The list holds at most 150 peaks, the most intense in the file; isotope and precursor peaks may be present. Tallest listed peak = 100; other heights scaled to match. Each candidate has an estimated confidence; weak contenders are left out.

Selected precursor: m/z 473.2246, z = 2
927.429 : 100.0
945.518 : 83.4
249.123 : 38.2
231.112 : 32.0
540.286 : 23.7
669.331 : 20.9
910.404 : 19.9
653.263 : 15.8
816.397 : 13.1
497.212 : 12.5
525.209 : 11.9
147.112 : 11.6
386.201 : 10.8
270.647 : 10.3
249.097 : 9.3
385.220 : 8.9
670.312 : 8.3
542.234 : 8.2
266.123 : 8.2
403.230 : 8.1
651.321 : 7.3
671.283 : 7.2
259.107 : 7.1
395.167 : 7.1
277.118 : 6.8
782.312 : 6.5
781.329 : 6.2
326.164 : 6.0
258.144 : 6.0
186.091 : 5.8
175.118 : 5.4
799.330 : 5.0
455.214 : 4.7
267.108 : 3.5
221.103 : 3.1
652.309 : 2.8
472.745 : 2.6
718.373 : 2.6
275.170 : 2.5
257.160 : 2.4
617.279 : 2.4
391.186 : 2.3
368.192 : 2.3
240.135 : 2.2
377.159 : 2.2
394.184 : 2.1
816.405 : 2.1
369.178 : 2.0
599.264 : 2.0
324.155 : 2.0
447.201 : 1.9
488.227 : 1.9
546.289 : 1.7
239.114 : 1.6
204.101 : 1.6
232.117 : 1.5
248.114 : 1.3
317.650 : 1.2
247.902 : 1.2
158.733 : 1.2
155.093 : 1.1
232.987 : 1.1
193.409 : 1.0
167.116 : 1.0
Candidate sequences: {"EFEHQQK": 0.99}
Monoisotopic mass: 944.4352 Da; Mass error: -0.6 ppm; Explained intensity: 43%; Bond coverage: 6 of 6; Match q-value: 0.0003; Peptide ends: one end was not made by the enzyme
What each peak is:
y1	147.112
a2	249.123
y2-H2O	257.160
y2-NH3	258.144
b2-H2O	259.107
y4++	270.647
y2	275.170
b2	277.118
y5-H2O++	326.164
int. EHQ-H2O	377.159
y3-H2O	385.220
y3-NH3	386.201
int. HQQ	394.184
int. EHQ	395.167
y3	403.230
b4-H2O	525.209
y4	540.286
int. FEHQ	542.234
y5-H2O	651.321
y5-NH3	652.309
b5-H2O	653.263
y5	669.331
b5	671.283
b6-H2O	781.329
b6-NH3	782.312
b6	799.330
y6	816.397

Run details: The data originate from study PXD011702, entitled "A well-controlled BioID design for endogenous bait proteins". Taxonomy: Homo sapiens. The sample: strain: HCT116; material: cells; treatment: doxorubicin and biotin; dose: doxorubicin 1 µM; biotin 50 µM; time: 24 h; medium: McCoy's 5A with dialyzed FBS; extract: streptavidin enrichment of biotinylated proteins. Proteolysis was carried out with trypsin. Which instrument? Q Exactive. These are deconvoluted peaks, so an ion of higher charge, the precursor included, can appear at its 1+ m/z.